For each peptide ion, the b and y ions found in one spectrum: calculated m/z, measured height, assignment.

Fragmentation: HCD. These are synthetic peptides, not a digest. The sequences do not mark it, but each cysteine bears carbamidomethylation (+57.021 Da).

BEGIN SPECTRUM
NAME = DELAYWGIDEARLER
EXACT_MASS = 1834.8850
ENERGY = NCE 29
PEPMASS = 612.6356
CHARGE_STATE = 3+
     Ion m/z    rel. int.   assignment
      175.12            6           y1
      245.08           55           b2
      322.70            2        y5 2+
      358.16           25           b3
      387.22            7        y6 2+
      429.20           11           b4
      444.73            1        y7 2+
      501.27            2        y8 2+
      529.78           32        y9 2+
      592.26            2           b5
      622.82           64       y10 2+
      644.38            1           y5
      704.35           88       y11 2+
      739.87          100       y12 2+
      773.43            3           y6
      796.41           53       y13 2+
END SPECTRUM

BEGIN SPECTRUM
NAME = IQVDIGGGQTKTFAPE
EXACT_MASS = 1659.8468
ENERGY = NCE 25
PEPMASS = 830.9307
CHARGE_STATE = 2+
     Ion m/z    rel. int.   assignment
      242.15           26           b2
      245.11          100           y2
      316.15           13           y3
      341.22            5           b3
      456.25           11           b4
      549.30            2       b11 2+
      569.33            5           b5
      626.35            2           b6
      692.36            2           y6
      708.88            3       b14 2+
      757.40            1       b15 2+
      793.41            2           y7
      868.45            2           b9
      969.50            1          b10
      978.49            1           y9
     1035.51            3          y10
     1092.53           13          y11
     1198.64            2          b12
     1205.62            3          y12
     1320.64            4          y13
     1345.71            5          b13
     1416.75           25          b14
     1419.71            5          y14
END SPECTRUM

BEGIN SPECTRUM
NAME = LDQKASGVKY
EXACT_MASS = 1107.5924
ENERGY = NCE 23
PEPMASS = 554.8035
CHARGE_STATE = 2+
     Ion m/z    rel. int.   assignment
      182.08            7           y1
      229.12           12           b2
      310.18           31           y2
      357.18            8           b3
      409.24            2           y3
      440.75          100        y8 2+
      464.27           54        b9 2+
      466.27            6           y4
      485.27            4           b4
      498.26           20        y9 2+
      553.30           10           y5
      556.31            8           b5
      624.34           17           y6
      643.34            4           b6
      700.36            2           b7
      752.43           12           y7
      799.43           65           b8
      880.49           12           y8
      927.53            7           b9
      995.52            4           y9
END SPECTRUM